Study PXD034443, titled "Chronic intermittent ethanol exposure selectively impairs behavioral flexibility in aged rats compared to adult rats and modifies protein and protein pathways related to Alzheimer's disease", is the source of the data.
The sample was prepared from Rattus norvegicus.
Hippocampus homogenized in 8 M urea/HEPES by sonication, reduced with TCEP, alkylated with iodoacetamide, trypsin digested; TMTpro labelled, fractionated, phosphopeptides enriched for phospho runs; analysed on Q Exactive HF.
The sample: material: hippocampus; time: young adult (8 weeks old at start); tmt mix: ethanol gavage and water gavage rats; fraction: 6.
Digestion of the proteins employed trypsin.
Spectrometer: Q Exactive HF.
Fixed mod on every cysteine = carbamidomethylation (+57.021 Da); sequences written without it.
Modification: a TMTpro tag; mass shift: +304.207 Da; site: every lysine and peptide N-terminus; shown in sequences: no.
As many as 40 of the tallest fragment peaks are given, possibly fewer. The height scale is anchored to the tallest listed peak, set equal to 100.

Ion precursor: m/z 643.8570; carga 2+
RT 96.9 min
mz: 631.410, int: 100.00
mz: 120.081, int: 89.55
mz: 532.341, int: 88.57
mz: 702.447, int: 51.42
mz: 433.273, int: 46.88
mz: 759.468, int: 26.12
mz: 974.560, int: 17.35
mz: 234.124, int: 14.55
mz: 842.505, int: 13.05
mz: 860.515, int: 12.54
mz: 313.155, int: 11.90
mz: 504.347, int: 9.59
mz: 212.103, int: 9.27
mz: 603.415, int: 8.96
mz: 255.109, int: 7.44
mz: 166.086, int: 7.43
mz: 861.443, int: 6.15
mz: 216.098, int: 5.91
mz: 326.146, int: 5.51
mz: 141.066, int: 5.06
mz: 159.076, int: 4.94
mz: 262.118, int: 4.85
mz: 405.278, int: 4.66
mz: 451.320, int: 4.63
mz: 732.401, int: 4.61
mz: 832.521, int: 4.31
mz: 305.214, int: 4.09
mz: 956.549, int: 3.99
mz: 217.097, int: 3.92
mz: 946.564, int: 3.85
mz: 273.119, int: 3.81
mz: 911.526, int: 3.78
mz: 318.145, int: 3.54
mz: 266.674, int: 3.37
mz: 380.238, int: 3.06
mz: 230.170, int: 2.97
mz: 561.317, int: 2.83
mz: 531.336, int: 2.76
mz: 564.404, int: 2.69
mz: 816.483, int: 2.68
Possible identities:
1) QVVAGTNFF	99%
Modifications: only the fixed ones | Precursor error: +0.2 ppm | Intensity explained: 90% | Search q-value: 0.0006 | Measured neutral mass: 1285.699 Da | Peptide ends: one end was not made by the enzyme | Stretches of unproven order: none
Peak annotations:
m/z 120.08: imm F
m/z 141.07: internal-GT-H2O
m/z 159.08: internal-GT
m/z 166.09: y(1)
m/z 216.10: internal-TN
m/z 234.12: internal-NF-CO
m/z 255.11: internal-GTN-H2O
m/z 262.12: internal-NF
m/z 273.12: internal-GTN
m/z 305.21: intact tag
m/z 313.16: y(2)
m/z 405.28: a(1)
m/z 433.27: b(1)
m/z 504.35: a(2)
m/z 532.34: b(2)
m/z 603.42: a(3)
m/z 631.41: b(3)
m/z 702.45: b(4)
m/z 759.47: b(5)
m/z 832.52: a(6)
m/z 842.51: b(6)-H2O
m/z 860.52: b(6)
m/z 946.56: a(7)
m/z 956.55: b(7)-H2O
m/z 974.56: b(7)